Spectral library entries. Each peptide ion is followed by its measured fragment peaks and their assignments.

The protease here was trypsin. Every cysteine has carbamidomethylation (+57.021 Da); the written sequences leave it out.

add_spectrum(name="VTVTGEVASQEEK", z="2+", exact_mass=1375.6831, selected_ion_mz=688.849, msms={
    105.878: 4,
    128.107: 16,
    129.102: (8, "y1-H2O+"),
    147.113: (8, "y1+"),
    155.117: 6,
    157.133: 27,
    159.076: (6, "internal-TG"),
    173.128: (75, "a2+"),
    175.120: 6,
    183.113: (61, "b2-H2O+"),
    185.129: 16,
    188.199: 4,
    201.123: (91, "b2+"),
    210.025: 8,
    212.854: 5,
    212.874: 5,
    216.098: (8, "internal-SQ"),
    227.028: 4,
    229.118: (5, "internal-EV"),
    234.145: 6,
    240.135: 7,
    243.493: 4,
    245.077: 8,
    251.533: 5,
    254.152: 6,
    258.146: (7, "y2-H2O+"),
    272.170: 6,
    276.155: (7, "y2+"),
    282.181: (50, "b3-H2O+"),
    284.160: (10, "internal-TVT-H2O"),
    286.140: (8, "internal-GEV"),
    288.119: (13, "internal-TGE"),
    300.190: (6, "b3+"),
    302.170: (10, "internal-TVT"),
    358.159: 4,
    383.227: (5, "b4-H2O+"),
    387.187: (19, "y3-H2O+"),
    401.239: (14, "b4+"),
    402.235: 19,
    405.198: (9, "y3+"),
    422.249: 4,
    429.197: 11,
    461.245: 5,
    470.224: 8,
    515.245: (7, "y4-H2O+"),
    533.254: (8, "y4+"),
    569.289: (8, "b6-H2O+"),
    619.284: 8,
    620.286: (41, "y5+"),
    626.283: 4,
    644.373: 5,
    691.323: (58, "y6+"),
    790.392: (40, "y7+"),
    802.356: 7,
    834.378: 15,
    835.380: 17,
    919.434: (19, "y8+"),
    958.458: 7,
    976.454: (77, "y9+"),
    1059.516: 5,
    1062.485: 5,
    1077.503: (100, "y10+"),
    1134.228: 5,
    1176.569: (32, "y11+")
})
Estimated confidence: almost certain, 99%